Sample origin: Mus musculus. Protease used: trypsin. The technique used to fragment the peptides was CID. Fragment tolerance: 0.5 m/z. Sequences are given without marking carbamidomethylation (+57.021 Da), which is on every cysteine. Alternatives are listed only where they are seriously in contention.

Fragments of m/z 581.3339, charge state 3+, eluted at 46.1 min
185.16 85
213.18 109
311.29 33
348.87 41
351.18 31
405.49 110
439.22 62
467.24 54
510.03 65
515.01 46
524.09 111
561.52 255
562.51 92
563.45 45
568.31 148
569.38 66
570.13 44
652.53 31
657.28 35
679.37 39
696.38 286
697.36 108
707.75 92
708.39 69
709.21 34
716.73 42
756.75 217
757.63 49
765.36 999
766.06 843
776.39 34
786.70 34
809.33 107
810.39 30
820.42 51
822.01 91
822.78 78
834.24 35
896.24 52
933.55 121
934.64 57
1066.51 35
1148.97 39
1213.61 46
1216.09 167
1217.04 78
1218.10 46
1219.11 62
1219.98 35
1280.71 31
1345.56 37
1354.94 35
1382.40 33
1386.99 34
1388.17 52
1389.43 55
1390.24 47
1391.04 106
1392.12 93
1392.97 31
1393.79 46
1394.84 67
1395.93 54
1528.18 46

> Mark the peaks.
185.16 [a2], 213.18 [b2], 311.29 [y3], 348.87 [y6^2+], 405.49 [y7^2+], 439.22 [y4], 467.24 [b8^2+], 524.09 [b9^2+], 568.31 [y5], 569.38 [y5 isotope], 652.53 [b11^2+], 679.37 [y6-17], 696.38 [y6], 697.36 [y6 isotope], 756.75 [y13-18^2+ or y13-17^2+], 765.36 [y13^2+], 809.33 [y7], 810.39 [y7 isotope], 820.42 [b7], 822.01 [y14^2+], 933.55 [b8], 934.64 [b8 isotope]

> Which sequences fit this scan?
VLDTK(+6)WALLQEQGTK(+6)
Probability correct: 99%

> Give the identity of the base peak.
Peak m/z 765.36 -> y13^2+: the last 13 residues (DTKWALLQEQGTK), charge 2+.

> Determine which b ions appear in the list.
b2, b7, b8, b9 and b11.

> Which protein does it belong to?
Keratin, type II cytoskeletal 5 (Krt5, Q922U2), residues 189 to 203 (other genes whose proteins hold it: 4).

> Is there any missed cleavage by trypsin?
None were missed.